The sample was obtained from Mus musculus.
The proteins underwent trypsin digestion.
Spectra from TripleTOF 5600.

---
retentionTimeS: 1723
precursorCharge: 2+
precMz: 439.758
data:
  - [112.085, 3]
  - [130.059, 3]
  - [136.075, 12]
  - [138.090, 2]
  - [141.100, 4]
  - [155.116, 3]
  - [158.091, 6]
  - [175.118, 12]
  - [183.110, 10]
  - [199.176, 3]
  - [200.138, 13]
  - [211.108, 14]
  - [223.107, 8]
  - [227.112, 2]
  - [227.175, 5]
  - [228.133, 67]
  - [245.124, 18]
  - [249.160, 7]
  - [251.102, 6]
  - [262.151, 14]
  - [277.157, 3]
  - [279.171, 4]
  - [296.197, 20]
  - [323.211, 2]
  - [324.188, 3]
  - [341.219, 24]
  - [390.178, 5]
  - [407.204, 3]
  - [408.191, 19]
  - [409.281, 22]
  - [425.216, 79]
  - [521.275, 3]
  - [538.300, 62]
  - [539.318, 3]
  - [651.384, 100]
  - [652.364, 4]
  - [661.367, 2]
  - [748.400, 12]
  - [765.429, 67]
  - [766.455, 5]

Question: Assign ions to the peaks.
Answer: y1 at 175.118 | y2 at 262.151 | y3 at 425.216 | y4 at 538.300 | y5 at 651.384 | y6 at 765.429 | b2 at 228.133 | b3 at 341.219 | y1-NH3 at 158.091 | y2-NH3 at 245.124 | y3-H2O at 407.204 | y3-NH3 at 408.191 | y4-NH3 at 521.275 | y6-NH3 at 748.400 | b2-NH3 at 211.108 | b3-H2O at 323.211 | b3-NH3 at 324.188 | a2 at 200.138 | internal YS-CO at 223.107 | internal LI at 227.175 | internal IY-CO at 249.160 | internal YS at 251.102 | internal IY at 277.157 | R-NH3 immonium at 112.085 | Y immonium at 136.075

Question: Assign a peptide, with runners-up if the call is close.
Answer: INLIYSR
Confidence in the match: confident

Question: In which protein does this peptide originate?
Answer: Delta(3,5)-Delta(2,4)-dienoyl-CoA isomerase, mitochondrial (Ech1, O35459), residues 276 to 282.

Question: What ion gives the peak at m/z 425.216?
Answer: m/z 425.216 is identified as y3, representing the last 3 residues (YSR), charge 1+.